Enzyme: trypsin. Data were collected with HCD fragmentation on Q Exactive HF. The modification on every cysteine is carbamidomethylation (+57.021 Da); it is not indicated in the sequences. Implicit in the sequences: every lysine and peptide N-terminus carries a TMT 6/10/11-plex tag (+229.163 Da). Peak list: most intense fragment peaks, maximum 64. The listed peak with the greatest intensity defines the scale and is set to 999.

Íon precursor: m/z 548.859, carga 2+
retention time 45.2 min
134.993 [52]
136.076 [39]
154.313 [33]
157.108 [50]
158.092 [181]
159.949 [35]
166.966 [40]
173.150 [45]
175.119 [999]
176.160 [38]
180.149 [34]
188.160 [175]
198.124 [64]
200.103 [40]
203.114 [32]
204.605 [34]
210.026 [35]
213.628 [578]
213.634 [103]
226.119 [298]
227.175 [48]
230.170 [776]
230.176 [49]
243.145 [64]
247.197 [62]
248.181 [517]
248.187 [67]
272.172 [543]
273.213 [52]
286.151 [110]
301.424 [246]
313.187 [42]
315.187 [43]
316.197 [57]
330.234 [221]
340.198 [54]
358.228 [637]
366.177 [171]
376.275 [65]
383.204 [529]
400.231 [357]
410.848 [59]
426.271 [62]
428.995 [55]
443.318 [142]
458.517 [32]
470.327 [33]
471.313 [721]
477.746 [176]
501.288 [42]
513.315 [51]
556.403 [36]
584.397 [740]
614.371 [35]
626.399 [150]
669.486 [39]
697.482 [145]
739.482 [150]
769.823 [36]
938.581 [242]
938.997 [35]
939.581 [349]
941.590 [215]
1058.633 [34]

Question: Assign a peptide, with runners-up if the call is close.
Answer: QIIIPQR
Confidence: almost certain, 98%
Other possibilities: none in contention

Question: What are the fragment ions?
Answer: 175.119 -> y(1), 400.231 -> y(3), 513.315 -> y(4), 626.399 -> y(5), 739.482 -> y(6), 358.228 -> b(1), 471.313 -> b(2), 584.397 -> b(3), 697.482 -> b(4), 157.108 -> y(1)-H2O, 158.092 -> y(1)-NH3, 286.151 -> y(2)-NH3, 383.204 -> y(3)-NH3, 330.234 -> a(1), 443.318 -> a(2), 556.403 -> a(3), 669.486 -> a(4), 198.124 -> internal PQ-CO, 226.119 -> internal PQ, 227.175 -> internal II, 230.170 -> tag ion

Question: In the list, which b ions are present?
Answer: b1, b2, b3 and b4.

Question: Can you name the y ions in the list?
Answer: y1, y3, y4, y5 and y6.